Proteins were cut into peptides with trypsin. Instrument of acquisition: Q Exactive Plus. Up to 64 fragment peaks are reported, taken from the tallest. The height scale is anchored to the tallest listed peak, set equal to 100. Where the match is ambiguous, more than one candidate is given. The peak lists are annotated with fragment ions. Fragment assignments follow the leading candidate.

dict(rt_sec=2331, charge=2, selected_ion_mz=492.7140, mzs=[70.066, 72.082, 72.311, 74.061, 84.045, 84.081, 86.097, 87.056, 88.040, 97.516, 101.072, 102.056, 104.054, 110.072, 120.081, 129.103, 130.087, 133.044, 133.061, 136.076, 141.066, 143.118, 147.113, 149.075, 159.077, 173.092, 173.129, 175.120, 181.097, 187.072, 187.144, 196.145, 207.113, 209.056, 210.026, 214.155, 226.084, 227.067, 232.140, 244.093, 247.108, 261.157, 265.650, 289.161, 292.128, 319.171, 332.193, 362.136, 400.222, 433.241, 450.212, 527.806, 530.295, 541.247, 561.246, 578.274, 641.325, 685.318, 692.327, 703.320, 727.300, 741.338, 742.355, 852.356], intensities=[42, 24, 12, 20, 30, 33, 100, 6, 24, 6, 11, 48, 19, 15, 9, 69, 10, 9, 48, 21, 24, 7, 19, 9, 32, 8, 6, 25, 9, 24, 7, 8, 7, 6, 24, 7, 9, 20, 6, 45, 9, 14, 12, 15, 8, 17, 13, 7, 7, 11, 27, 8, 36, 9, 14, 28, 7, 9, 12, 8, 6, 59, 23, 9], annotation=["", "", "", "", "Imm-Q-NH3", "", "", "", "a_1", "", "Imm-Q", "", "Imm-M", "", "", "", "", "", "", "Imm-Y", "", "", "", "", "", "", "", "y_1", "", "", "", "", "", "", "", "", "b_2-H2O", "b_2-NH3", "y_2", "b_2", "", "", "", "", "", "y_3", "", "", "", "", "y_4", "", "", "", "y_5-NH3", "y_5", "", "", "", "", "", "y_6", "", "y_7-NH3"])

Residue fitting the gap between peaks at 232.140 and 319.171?
Gap of 87.031 observed, consistent with residue mass 87.032 for serine (S).

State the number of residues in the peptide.
Peptide length = 8 residues.

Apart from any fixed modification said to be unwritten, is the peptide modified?
No reportable modification.

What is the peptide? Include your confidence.
DQYQMSGR
Match confidence: 0.99
Other contenders: -

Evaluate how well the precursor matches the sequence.
By calculation the m/z is 492.7138, which means an error of +0.4 ppm.

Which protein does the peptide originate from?
Oleosin 18.5 kDa (At4g25140, P29525), residues 26 to 33 (not unique: other genes encoding it, 1).

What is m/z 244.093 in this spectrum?
The peak at m/z 244.093 comes from b_2, that is, the first 2 residues (DQ), charge 1+.